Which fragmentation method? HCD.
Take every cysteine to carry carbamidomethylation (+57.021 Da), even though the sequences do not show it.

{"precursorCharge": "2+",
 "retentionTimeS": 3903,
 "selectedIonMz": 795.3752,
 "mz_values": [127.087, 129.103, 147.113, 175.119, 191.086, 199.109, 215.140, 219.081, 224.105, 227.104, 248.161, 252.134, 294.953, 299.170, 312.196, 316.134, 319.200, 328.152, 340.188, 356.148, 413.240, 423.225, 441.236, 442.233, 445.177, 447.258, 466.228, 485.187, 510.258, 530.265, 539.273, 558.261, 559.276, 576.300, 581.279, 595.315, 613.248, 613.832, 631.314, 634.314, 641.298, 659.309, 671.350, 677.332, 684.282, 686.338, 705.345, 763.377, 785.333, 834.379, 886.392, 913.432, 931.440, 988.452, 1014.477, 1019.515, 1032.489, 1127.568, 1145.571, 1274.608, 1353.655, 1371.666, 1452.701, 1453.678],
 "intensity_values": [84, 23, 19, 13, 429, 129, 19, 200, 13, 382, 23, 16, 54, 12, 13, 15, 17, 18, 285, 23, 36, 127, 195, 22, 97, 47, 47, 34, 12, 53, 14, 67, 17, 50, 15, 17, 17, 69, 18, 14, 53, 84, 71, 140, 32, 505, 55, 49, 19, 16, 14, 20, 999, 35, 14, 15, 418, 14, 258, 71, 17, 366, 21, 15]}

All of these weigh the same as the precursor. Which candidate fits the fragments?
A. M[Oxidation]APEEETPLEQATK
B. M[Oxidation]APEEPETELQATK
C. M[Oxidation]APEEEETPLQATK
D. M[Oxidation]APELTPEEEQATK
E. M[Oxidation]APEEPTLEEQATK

Pick D, M[Oxidation]APELTPEEEQATK.

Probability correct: 99%
Matched peaks:
129.103	y1-18
147.113	y1
191.086	a2
199.109	internal TP
215.140	internal LT
219.081	b2
227.104	internal PE
248.161	y2
252.134	b3-64
312.196	internal LTP
316.134	b3
319.200	y3
328.152	internal TPE
340.188	internal PEL
356.148	internal PEE
441.236	internal PELT
445.177	b4
447.258	y4
466.228	y8^2+
485.187	internal PEEE
530.265	a5
558.261	b5
559.276	y5-17
576.300	y5
595.315	b6-64
613.248	internal PEEEQ
631.314	a6
641.298	b6-18
659.309	b6
677.332	y12-18^2+
684.282	internal PEEEQA
686.338	y12^2+
705.345	y6
763.377	p-64^2+
913.432	y8-18
931.440	y8
1014.477	y9-18
1032.489	y9
1127.568	y10-18
1145.571	y10
1274.608	y11
1353.655	y12-18
1371.666	y12